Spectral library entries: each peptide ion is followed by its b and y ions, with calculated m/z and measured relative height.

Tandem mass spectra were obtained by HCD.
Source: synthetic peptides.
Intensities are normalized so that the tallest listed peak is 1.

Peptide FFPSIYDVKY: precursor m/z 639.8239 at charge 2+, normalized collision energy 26
182.081:0.03 y1
295.144:0.18 b2
310.176:0.03 y2
392.197:0.01 b3
409.245:0.07 y3
479.229:0.01 b4
492.755:1.00 y8²⁺
524.271:0.02 y4
566.290:0.05 y9²⁺
592.313:0.01 b5
687.335:0.06 y5
755.376:0.01 b6
800.419:0.04 y6
870.403:0.01 b7
887.451:0.06 y7
969.472:0.01 b8
984.504:0.67 y8
1097.567:0.01 b9
1131.572:0.01 y9

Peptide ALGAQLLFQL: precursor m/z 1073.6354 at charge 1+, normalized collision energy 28
242.150:0.24 b3
260.160:0.09 y2
313.187:0.24 b4
441.246:0.40 b5
554.330:1.00 b6
633.397:0.08 y5
667.414:0.55 b7
814.482:0.18 b8
942.541:0.19 b9

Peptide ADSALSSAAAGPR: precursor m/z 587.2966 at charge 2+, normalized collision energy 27
175.119:0.01 y1
187.071:0.07 b2
274.103:0.13 b3
329.193:0.12 y3
345.140:0.14 b4
400.230:0.10 y4
415.230:0.01 y9²⁺
458.225:0.11 b5
471.267:0.13 y5
494.265:0.02 y11²⁺
542.305:0.13 y6
545.257:0.04 b6
629.337:0.32 y7
716.369:1.00 y8
829.453:0.41 y9
900.490:0.10 y10
987.522:0.06 y11

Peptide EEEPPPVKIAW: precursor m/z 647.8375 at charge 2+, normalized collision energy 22
205.097:0.31 y1
259.092:0.10 b2
276.134:0.13 y2
357.221:0.01 y6²⁺
388.135:0.19 b3
389.218:0.01 y3
405.747:0.07 y7²⁺
454.274:1.00 y8²⁺
485.188:0.01 b4
510.274:0.02 b9²⁺
517.313:0.06 y4
518.795:0.06 y9²⁺
545.793:0.04 b10²⁺
582.241:0.01 b5
713.434:0.09 y6
778.362:0.02 b7
810.487:0.20 y7
906.457:0.01 b8
907.540:0.58 y8
1019.541:0.07 b9
1036.583:0.04 y9
1090.578:0.17 b10

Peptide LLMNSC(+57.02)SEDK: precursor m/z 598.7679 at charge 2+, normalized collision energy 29
147.113:0.04 y1
227.175:0.40 b2
262.140:0.06 y2
358.216:0.01 b3
391.182:0.02 y3
478.214:0.06 y4
485.684:0.05 y8²⁺
542.226:0.03 y9²⁺
559.291:0.01 b5
638.245:0.08 y5
725.277:0.20 y6
839.320:0.45 y7
970.360:1.00 y8
1083.445:0.16 y9

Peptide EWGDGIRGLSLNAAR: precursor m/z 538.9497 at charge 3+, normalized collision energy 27
175.119:0.01 y1
216.122:0.01 y4²⁺
246.156:0.02 y2
272.664:0.01 y5²⁺
316.129:0.01 b2
316.180:0.01 y6²⁺
317.193:0.04 y3
431.236:0.18 y4
479.283:0.11 y9²⁺
535.825:0.04 y10²⁺
544.320:0.07 y5
564.336:0.31 y11²⁺
621.849:0.14 y12²⁺
631.352:0.16 y6
650.360:1.00 y13²⁺
743.400:0.03 y14²⁺
801.458:0.02 y8

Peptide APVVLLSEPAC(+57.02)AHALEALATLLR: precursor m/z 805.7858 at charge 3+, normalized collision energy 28
169.097:0.23 b2
175.119:0.25 y1
268.166:0.30 b3
288.203:0.13 y2
367.234:0.30 b4
480.318:0.31 b5
593.402:0.20 b6
680.434:0.05 b7
719.895:0.06 y13²⁺
755.414:0.10 y14²⁺
765.411:0.05 b15²⁺
803.940:0.66 y15²⁺
809.477:0.04 b8
868.462:0.23 y16²⁺
911.978:1.00 y17²⁺
957.511:0.09 b19²⁺
968.520:0.79 y18²⁺
999.620:0.06 y9
1025.062:0.67 y19²⁺
1074.596:0.25 y20²⁺
1124.130:0.09 y21²⁺
1509.821:0.09 y14